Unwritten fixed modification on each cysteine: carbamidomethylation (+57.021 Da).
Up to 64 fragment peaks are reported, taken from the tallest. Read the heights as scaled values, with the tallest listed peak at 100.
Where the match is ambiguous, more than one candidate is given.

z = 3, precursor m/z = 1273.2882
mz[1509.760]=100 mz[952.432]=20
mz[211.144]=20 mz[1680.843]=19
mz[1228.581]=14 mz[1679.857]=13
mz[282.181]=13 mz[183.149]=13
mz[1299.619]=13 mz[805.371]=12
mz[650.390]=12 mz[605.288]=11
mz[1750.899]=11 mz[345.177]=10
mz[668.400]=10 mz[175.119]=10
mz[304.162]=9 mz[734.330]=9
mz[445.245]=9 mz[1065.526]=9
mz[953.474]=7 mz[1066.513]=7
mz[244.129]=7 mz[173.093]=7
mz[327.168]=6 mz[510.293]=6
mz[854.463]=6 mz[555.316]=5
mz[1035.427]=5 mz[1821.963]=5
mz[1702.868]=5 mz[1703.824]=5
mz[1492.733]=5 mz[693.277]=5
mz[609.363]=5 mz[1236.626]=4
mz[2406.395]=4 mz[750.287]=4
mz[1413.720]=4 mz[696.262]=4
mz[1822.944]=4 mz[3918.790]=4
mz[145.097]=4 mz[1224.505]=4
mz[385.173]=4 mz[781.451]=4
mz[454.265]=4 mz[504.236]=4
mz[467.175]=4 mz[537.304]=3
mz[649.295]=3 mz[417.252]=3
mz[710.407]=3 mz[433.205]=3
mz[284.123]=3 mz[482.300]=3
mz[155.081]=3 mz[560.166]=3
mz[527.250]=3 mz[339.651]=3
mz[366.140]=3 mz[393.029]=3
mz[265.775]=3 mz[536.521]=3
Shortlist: {"TAATPLIGEVGPETYSDYMAAGLPLAYIFAETAEER": "99%"}
Chemical formula: C172H261N39O57S | Monoisotopic mass: 3816.8444 Da | Mass error: -0.4 ppm | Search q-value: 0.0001 | Source protein: Protein disulfide-isomerase (MMYC01_208773, A0A175VSH5) | Location: 224-259 | Species: Madurella mycetomatis
Identified fragments: 1509.76: y13, 952.43: y8, 211.14: int. PL, 1228.58: y10, 1679.86: y15, 282.18: int. PLA, 183.15: int. PL-CO, 1299.62: y11, 805.37: y7, 650.39: b7-H2O, 605.29: y5, 1750.90: y16, 345.18: b4, 668.40: b7, 175.12: y1, 304.16: y2, 734.33: y6, 445.25: int. PLAY, 1065.53: y9, 244.13: b3, 173.09: b2, 327.17: b4-H2O, 510.29: int. PLIGE, 854.46: b9, 555.32: b6, 1821.96: y17, 1492.73: y13-NH3, 693.28: int. PETYSD, 609.36: int. PLIGEV, 145.10: a2, 385.17: int. GPET, 504.24: y4, 467.18: int. TYSD, 537.30: b6-H2O, 433.21: y3, 284.12: int. GPE, 155.08: b2-H2O

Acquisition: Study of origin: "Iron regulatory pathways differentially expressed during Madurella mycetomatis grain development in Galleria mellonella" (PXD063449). Biological source: Madurella mycetomatis. Sample details: strain: MM55; material: mycelia; treatment: iron limitation; time: 7 days; medium: iron-deplete yeast nitrogen base with glucose and glutamine, pH 6.5; extract: SDS lysate, FASP tryptic digest. The peptides come from proteins digested with trypsin. Measured on Q Exactive (HCD).